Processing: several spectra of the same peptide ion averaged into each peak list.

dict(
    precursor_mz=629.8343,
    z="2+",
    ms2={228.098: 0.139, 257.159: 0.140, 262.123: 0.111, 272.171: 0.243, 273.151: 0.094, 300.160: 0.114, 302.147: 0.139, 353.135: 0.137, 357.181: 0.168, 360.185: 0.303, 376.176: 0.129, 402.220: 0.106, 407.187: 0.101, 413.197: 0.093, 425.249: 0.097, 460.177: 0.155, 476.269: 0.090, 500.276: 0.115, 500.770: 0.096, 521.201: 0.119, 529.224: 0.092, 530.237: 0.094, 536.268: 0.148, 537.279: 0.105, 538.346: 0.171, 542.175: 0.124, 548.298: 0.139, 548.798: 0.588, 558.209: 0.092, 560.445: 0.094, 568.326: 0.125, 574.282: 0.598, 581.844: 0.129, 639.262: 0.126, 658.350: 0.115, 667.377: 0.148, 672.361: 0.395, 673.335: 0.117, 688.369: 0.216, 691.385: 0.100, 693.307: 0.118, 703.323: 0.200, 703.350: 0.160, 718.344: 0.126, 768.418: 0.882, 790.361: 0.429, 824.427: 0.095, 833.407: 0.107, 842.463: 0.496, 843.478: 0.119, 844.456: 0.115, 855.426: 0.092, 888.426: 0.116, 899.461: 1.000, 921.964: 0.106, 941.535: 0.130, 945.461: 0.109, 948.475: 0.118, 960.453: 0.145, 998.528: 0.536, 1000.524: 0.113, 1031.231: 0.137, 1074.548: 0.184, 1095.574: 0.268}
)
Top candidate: YPVMTELIHR (confident, 99%)
Elemental formula: C57H91N15O15S
Calculated monoisotopic mass: 1257.6540 Da
Matched intensity: 29%
Bonds covered: 7 of 9
Order not fixed by the main ion series: I8-R10
Assigned peaks: y3 at 425.249, y4 at 538.346, y5 at 667.377, y6 at 768.418, y7 at 899.461, y8 at 998.528, y9 at 1095.574, y9^2+ at 548.298, b3 at 360.185

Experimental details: The sample was obtained from Zea mays. Acquired with CID fragmentation.